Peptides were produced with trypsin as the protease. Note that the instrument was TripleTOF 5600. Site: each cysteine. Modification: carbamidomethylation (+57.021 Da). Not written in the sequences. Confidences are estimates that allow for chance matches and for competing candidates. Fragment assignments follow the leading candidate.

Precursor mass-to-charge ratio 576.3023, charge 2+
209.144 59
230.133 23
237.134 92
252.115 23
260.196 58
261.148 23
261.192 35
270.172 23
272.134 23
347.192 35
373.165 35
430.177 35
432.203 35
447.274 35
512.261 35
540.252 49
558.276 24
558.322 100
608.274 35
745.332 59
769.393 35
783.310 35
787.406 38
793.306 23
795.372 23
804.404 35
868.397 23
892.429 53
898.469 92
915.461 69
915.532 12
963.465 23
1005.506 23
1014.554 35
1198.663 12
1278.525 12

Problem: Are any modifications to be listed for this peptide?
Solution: No.

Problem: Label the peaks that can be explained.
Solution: 237.134 [b2]; 260.196 [y2]; 512.261 [int. NHFI]; 608.274 [b5]; 745.332 [b6]; 769.393 [y6-H2O]; 787.406 [y6]; 915.461 [y7]

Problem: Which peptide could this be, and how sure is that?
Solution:
1. HVQENHFIK: very high

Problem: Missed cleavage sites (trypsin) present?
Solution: None were missed.

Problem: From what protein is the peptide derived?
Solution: Collagen alpha-3(VI) chain (A0A8C7T7K8), residues 4382 to 4390 (shared; other genes: 10).

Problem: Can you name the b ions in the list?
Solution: b2, b5 and b6.